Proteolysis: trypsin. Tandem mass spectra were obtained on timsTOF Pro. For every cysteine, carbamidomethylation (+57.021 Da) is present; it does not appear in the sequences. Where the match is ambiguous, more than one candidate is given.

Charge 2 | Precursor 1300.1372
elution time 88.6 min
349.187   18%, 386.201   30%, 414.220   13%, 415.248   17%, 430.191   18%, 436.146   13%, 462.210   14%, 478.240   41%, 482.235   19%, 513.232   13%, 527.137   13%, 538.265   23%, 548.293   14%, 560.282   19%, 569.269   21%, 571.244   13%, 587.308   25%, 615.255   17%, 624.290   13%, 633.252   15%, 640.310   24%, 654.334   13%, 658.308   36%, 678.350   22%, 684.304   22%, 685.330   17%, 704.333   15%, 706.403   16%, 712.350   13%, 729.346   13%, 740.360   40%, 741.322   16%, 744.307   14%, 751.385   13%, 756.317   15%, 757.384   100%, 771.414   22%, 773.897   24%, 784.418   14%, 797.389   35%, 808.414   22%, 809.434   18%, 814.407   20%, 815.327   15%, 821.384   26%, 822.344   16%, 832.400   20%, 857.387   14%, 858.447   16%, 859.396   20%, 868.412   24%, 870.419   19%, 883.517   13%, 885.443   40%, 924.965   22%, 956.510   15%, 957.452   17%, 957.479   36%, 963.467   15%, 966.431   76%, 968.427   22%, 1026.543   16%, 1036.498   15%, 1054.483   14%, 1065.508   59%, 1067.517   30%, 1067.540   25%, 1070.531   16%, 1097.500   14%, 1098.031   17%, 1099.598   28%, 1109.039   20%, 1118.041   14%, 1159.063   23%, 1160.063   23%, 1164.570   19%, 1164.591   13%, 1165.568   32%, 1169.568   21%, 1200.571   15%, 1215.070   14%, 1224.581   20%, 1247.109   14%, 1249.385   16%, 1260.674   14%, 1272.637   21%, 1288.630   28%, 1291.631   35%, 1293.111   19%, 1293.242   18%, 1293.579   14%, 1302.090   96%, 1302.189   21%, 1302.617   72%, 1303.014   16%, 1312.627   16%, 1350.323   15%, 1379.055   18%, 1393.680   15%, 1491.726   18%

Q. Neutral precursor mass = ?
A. The m/z less the proton mass (1.00728), all multiplied by 2, is 2598.260 Da.

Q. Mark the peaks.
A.
y3	349.187
y4	478.240
y6	678.350
y8	966.431
y9	1065.508
y10	1164.570
y23(2+)	1215.070
b4	386.201
b7	658.308
b8	757.384
b9	814.407
b10	885.443
b12	1070.531
b14	1288.630
b6-NH3	513.232
b7-H2O	640.310
b8-NH3	740.360
b9-NH3	797.389
b10-NH3	868.412
b13-NH3	1200.571
prec-NH3(2+)	1291.631

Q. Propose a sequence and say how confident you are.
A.
1. IGNTGSQVGAANFAFVVCQSIEMAK (firm, 99%)